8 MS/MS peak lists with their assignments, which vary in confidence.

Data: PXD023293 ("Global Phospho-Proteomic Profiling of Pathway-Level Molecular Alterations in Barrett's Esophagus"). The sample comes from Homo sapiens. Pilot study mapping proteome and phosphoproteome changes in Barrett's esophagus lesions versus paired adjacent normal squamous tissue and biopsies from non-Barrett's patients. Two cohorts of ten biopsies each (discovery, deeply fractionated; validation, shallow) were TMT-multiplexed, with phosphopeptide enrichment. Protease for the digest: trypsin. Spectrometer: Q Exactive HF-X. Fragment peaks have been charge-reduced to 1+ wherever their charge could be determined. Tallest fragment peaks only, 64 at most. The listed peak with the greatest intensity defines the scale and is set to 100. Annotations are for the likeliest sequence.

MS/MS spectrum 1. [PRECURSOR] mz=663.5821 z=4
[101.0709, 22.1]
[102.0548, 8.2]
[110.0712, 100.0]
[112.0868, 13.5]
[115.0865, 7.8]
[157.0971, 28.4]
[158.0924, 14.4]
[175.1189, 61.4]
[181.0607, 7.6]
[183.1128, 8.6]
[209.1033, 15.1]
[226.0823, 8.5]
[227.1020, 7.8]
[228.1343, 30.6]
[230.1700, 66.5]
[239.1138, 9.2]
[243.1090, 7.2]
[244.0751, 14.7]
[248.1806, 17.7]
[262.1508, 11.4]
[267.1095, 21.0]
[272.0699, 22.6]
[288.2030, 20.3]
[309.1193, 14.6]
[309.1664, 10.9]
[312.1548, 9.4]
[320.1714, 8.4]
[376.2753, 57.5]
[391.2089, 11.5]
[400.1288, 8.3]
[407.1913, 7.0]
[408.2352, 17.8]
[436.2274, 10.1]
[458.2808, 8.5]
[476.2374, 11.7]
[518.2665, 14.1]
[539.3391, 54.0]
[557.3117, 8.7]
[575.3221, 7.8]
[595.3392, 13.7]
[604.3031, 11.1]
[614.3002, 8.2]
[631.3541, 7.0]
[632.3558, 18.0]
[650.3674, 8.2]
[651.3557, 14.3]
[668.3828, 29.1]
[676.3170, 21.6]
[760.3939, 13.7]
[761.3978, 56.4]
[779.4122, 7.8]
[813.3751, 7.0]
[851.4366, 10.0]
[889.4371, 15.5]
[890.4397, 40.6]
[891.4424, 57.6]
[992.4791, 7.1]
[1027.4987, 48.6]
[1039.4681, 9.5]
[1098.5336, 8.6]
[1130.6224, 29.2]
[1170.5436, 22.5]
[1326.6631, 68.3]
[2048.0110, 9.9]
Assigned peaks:
175.12 y1 +R
262.15 y2 +S
604.30 y5 +VEN
2048.01 b14
158.09 y1-NH3
614.30 b4-NH3
101.07 Q immonium
102.05 E immonium
112.09 R-NH3 immonium
230.17 cleaved tag
Peptide: [TMT6plex]-QASDK[TMT6plex]DDRPFQGEDVENSR
Confidence: tentative, 60%
Close rivals: nothing close
Neutral mass: 2650.299 Da

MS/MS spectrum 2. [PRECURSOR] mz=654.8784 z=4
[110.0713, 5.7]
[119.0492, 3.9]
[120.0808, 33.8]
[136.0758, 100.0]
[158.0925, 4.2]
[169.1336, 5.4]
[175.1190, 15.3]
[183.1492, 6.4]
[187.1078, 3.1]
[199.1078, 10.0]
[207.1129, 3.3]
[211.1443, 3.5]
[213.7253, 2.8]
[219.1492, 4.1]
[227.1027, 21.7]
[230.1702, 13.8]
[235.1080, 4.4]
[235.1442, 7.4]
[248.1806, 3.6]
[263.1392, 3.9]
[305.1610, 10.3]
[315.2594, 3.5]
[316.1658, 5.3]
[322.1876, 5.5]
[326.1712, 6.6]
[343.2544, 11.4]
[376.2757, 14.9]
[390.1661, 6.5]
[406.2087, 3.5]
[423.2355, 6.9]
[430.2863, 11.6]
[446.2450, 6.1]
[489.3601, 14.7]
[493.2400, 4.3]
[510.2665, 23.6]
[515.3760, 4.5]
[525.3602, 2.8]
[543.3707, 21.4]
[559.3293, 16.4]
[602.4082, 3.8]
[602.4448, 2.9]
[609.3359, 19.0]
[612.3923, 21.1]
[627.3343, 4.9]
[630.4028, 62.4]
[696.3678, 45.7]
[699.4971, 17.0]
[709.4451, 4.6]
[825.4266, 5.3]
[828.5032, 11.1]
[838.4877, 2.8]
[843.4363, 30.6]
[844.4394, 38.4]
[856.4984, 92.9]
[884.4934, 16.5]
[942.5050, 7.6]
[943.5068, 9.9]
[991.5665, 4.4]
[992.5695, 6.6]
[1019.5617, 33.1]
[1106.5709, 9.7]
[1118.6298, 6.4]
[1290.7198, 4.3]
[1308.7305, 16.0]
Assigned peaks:
376.28 y1 +K[TMT6plex]
489.36 y2 +L
602.44 y3 +L
699.50 y4 +P
446.25 b2 +[TMT6plex]-SE
559.33 b3 +L
884.49 b6 +PLD
1308.73 y10-H2O
856.50 a6
230.17 cleaved tag
Peptide: [TMT6plex]-SELPLDPLPVPTEEGNPLLK[TMT6plex]
Confidence: good, 90%
Close rivals: nothing close
Elemental formula: C114[13C]8H200N24[15N]2O36
Backbone bonds with an ion: 7 of 19
Taxon: Homo sapiens
Neutral mass: 2615.484 Da

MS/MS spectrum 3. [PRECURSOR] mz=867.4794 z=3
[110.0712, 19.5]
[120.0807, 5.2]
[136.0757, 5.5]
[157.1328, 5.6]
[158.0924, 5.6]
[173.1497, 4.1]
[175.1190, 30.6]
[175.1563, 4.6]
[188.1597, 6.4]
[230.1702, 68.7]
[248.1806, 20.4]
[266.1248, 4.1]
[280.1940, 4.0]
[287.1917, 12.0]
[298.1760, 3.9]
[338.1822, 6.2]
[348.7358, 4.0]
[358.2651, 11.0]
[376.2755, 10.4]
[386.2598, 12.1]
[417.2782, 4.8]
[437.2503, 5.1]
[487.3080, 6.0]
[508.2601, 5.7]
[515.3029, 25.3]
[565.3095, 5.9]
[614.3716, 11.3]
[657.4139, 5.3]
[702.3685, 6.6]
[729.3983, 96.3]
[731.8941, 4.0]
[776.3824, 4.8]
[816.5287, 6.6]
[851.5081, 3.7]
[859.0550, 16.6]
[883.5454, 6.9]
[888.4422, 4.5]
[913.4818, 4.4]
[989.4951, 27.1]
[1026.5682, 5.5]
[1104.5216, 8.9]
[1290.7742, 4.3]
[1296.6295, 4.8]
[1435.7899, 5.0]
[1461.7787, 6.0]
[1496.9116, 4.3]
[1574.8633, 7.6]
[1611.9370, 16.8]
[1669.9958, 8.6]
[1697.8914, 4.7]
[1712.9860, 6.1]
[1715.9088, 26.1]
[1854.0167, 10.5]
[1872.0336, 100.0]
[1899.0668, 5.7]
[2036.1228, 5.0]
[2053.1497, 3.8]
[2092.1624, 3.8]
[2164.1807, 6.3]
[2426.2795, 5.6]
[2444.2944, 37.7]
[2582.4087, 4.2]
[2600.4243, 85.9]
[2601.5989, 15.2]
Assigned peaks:
175.12 y1 +R
338.18 y2 +Y
437.25 y3 +V
565.31 y4 +Q
702.37 y5 +H
888.44 y6 +W
989.50 y7 +T
1104.52 y8 +D
1461.78 y9 +K[TMT6plex]
1574.86 y10 +I
1872.03 y13 +PSL
287.19 b1 +[TMT6plex]-G
386.26 b2 +V
515.30 b3 +E
614.37 b4 +V
729.40 b5 +D
913.48 b7 +PS
1026.57 b8 +L
1496.91 b10 +IK[TMT6plex]
1611.94 b11 +D
1712.99 b12 +T
1899.07 b13 +W
2036.12 b14 +H
2164.18 b15 +Q
158.09 y1-NH3
1854.02 y13-H2O
358.27 a2
487.31 a3
2600.42 parent
266.12 int. HQ
298.18 int. PSL
883.55 int. PSLIK[TMT6plex]D
110.07 H immonium
136.08 Y immonium
230.17 cleaved tag
Peptide: [TMT6plex]-GVEVDPSLIK[TMT6plex]DTWHQVYR
Confidence: firm, 99%
Close rivals: nothing close
Elemental formula: C113[13C]8H188N28[15N]2O33
Backbone bonds with an ion: 16 of 17
Taxon: Homo sapiens
Neutral mass: 2599.416 Da

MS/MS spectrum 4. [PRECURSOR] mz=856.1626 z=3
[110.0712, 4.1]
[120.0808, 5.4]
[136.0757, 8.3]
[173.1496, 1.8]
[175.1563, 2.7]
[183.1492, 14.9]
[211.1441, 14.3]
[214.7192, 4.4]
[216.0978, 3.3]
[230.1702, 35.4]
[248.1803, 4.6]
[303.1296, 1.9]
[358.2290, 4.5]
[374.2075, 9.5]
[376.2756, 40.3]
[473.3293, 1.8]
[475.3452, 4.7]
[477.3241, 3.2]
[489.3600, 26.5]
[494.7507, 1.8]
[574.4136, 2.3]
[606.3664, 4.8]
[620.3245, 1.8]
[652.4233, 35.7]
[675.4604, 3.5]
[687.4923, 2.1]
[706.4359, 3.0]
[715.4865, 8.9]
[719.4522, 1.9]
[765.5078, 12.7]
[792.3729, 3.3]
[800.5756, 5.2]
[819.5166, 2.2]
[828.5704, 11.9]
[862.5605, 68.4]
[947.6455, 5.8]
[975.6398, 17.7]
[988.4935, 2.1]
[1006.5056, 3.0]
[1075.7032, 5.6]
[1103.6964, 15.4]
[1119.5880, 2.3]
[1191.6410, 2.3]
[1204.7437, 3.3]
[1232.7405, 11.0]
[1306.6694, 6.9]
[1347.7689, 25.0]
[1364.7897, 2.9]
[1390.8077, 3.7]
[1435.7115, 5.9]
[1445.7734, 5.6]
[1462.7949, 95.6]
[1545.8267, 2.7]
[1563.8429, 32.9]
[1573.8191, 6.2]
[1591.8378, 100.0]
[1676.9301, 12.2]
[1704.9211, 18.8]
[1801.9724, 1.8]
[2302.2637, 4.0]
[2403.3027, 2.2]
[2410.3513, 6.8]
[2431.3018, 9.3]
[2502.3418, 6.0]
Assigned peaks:
376.28 y1 +K[TMT6plex]
489.36 y2 +L
652.42 y3 +Y
765.51 y4 +L
862.56 y5 +P
358.23 b1 +[TMT6plex]-Q
715.49 b2 +K[TMT6plex]
828.57 b3 +L
975.64 b4 +F
1103.70 b5 +Q
1232.74 b6 +E
1347.77 b7 +D
1462.79 b8 +D
1591.84 b9 +E
1704.92 b10 +I
1801.97 b11 +P
1445.77 b8-NH3
1573.82 b9-H2O
687.49 a2
800.58 a3
947.65 a4
1075.70 a5
1204.74 a6
1563.84 a9
1676.93 a10
183.15 int. IP-CO
211.14 int. IP
374.21 int. PLY
120.08 F immonium
136.08 Y immonium
230.17 cleaved tag
Peptide: [TMT6plex]-QK[TMT6plex]LFQEDDEIPLYLK[TMT6plex]
Confidence: firm, 99%
Close rivals: nothing close
Elemental formula: C111[13C]12H195N22[15N]3O33
Backbone bonds with an ion: 14 of 14
Taxon: Homo sapiens
Neutral mass: 2565.466 Da

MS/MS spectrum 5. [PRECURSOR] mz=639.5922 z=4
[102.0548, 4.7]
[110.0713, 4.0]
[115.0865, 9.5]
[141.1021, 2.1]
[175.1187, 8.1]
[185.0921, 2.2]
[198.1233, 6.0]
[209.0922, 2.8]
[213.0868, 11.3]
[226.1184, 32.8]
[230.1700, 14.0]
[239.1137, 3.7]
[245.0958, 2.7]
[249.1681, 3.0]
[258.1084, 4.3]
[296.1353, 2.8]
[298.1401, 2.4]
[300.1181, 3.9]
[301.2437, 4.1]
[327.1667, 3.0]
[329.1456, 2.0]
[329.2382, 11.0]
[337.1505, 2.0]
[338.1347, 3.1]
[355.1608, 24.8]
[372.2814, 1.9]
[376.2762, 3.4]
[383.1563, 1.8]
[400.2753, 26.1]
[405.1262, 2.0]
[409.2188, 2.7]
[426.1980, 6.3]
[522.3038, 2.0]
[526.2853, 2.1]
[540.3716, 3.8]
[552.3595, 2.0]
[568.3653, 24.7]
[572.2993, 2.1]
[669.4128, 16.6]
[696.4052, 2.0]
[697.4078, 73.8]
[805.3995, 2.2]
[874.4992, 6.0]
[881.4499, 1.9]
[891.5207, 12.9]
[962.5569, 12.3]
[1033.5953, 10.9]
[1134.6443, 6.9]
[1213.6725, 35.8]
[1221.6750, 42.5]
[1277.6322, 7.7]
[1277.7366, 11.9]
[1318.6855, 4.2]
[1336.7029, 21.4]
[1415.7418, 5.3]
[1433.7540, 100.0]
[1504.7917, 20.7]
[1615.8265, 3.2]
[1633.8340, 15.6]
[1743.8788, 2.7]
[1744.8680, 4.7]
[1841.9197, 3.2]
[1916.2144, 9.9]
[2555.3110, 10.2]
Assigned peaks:
175.12 y1 +R
891.52 y7
962.56 y8 +A
1033.60 y9 +A
1134.64 y10 +T
1221.68 y11 +S
1336.70 y12 +D
1433.75 y13 +P
1504.79 y14 +A
1633.83 y15 +E
881.45 y16²⁺ +Q
329.24 b1 +[TMT6plex]-V
400.28 b2 +A
568.37 b4 +PA
697.41 b5 +E
874.50 y7-NH3
1318.69 y12-H2O
1415.74 y13-H2O
1615.83 y15-H2O
1743.88 y16-H2O
1744.87 y16-NH3
1841.92 y17-NH3
301.24 a1
372.28 a2
540.37 a4
669.41 a5
185.09 int. PD-CO
198.12 int. PQ-CO
213.09 int. PD
226.12 int. PQ
258.11 int. QE
298.14 int. PAE
300.12 int. PDS
329.15 int. QEA
337.15 int. EPQ-H2O
355.16 int. EPQ
426.20 int. AEPQ
102.05 E immonium
230.17 cleaved tag
Peptide: [TMT6plex]-VAPAEPQEAPDSTAAGGSASK[TMT6plex]R
Confidence: firm, 99%
Close rivals: nothing close
Elemental formula: C102[13C]8H181N29[15N]2O38
Backbone bonds with an ion: 15 of 21
Taxon: Homo sapiens
Neutral mass: 2554.340 Da

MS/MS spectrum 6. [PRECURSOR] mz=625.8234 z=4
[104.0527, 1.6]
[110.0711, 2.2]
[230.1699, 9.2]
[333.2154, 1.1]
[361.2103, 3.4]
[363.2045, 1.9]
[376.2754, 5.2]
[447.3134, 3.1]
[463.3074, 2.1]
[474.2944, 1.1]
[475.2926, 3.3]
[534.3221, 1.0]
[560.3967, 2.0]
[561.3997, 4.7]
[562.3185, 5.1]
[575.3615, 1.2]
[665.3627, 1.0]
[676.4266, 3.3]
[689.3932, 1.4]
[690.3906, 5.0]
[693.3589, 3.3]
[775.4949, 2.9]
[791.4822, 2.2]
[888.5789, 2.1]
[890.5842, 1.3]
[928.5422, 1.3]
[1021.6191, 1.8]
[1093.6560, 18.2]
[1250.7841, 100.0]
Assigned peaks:
376.28 y1 +K[TMT6plex]
463.31 y2 +S
791.48 y5 +SQI
928.54 y6 +H
562.32 b3 +[TMT6plex]-FGQ
693.36 b4 +M
534.32 a3
665.36 a4
104.05 M immonium
110.07 H immonium
230.17 cleaved tag
Peptide: [TMT6plex]-FGQMLGSNMTEFHSQISK[TMT6plex]
Confidence: good, 90%
Close rivals: nothing close
Elemental formula: C104[13C]8H176N26[15N]2O32S2
Backbone bonds with an ion: 6 of 17
Taxon: Homo sapiens
Neutral mass: 2499.264 Da

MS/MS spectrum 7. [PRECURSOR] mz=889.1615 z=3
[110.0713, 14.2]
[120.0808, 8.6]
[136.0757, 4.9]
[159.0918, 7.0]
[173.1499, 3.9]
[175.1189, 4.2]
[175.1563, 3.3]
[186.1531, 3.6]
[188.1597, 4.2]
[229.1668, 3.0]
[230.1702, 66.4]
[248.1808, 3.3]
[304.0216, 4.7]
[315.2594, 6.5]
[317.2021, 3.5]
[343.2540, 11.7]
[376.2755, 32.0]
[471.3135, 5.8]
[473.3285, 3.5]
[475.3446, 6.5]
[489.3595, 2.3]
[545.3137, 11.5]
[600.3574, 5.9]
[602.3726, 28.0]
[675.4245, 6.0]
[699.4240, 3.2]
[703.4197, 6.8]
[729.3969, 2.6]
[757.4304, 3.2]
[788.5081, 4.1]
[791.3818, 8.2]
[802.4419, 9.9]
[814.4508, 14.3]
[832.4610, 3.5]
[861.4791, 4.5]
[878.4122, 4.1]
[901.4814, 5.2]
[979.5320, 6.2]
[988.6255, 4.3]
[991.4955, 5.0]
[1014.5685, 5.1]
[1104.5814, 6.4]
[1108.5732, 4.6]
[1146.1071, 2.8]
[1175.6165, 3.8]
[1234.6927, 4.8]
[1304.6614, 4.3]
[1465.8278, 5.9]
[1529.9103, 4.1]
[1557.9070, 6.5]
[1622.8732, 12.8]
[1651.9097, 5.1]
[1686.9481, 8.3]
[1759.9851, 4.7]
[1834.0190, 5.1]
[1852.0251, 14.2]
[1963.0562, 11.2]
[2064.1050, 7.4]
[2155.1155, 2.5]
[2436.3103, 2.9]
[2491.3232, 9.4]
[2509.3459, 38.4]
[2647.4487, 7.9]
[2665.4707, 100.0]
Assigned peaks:
376.28 y1 +K[TMT6plex]
602.37 y3 +PE
703.42 y4 +T
832.46 y5 +E
979.53 y6 +F
1108.57 y7 +E
1465.83 y8 +K[TMT6plex]
1651.91 y9 +W
1852.03 y11 +SL
343.25 b1 +[TMT6plex]-L
471.31 b2 +Q
600.36 b3 +E
699.42 b4 +V
814.45 b5 +D
901.48 b6 +S
1014.57 b7 +L
1557.91 b9 +WK[TMT6plex]
1686.95 b10 +E
1834.02 b11 +F
1963.06 b12 +E
2064.11 b13 +T
315.26 a1
1529.91 a9
2665.47 parent
120.08 F immonium
159.09 W immonium
230.17 cleaved tag
Peptide: [TMT6plex]-LQEVDSLWK[TMT6plex]EFETPEK[TMT6plex]
Confidence: firm, 99%
Close rivals: nothing close
Elemental formula: C114[13C]12H196N23[15N]3O36
Backbone bonds with an ion: 14 of 15
Taxon: Homo sapiens
Neutral mass: 2664.463 Da

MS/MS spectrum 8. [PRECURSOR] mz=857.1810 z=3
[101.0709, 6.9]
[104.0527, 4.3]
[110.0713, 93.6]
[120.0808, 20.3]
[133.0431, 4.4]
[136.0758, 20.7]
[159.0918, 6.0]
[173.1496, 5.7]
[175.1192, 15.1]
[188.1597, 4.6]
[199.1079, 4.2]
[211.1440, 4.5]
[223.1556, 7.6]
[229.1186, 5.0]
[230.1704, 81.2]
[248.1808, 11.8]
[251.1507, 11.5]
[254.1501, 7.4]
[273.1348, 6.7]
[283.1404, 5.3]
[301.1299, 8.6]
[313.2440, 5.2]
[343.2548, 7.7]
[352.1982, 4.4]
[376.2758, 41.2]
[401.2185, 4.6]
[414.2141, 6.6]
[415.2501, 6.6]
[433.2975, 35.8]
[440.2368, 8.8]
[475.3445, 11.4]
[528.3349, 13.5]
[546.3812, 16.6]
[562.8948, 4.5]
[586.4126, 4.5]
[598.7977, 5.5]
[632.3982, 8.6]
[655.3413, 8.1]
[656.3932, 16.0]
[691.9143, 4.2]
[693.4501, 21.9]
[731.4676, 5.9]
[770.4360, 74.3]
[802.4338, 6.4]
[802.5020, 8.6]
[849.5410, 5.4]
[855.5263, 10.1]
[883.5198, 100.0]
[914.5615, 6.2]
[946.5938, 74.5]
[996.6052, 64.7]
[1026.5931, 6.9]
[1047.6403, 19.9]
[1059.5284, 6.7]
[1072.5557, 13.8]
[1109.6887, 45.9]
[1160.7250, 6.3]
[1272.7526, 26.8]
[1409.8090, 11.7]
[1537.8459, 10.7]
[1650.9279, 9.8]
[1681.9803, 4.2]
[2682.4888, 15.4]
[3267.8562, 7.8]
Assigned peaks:
376.28 y1 +K[TMT6plex]
433.30 y2 +G
546.38 y3 +I
693.45 y4 +F
849.54 y6 +GV
946.59 y7 +P
1047.64 y8 +T
1160.73 y9 +L
415.25 b2 +[TMT6plex]-NA
528.33 b3 +L
656.39 b4 +Q
770.44 b5 +N
883.52 b6 +I
996.61 b7 +I
1109.69 b8 +L
1272.75 b9 +Y
1409.81 b10 +H
855.53 a6
199.11 int. TP
223.16 int. HL-CO
251.15 int. HL
254.15 int. PGV
273.13 int. YH-CO
301.13 int. YH
352.20 int. HLT
401.22 int. PGVF
414.21 int. LYH
101.07 Q immonium
110.07 H immonium
120.08 F immonium
136.08 Y immonium
230.17 cleaved tag
Peptide: [TMT6plex]-NALQNIILYHLTPGVFIGK[TMT6plex]
Confidence: firm, 99%
Close rivals: nothing close
Elemental formula: C116[13C]8H199N27[15N]2O29
Backbone bonds with an ion: 16 of 18
Taxon: Homo sapiens
Neutral mass: 2568.521 Da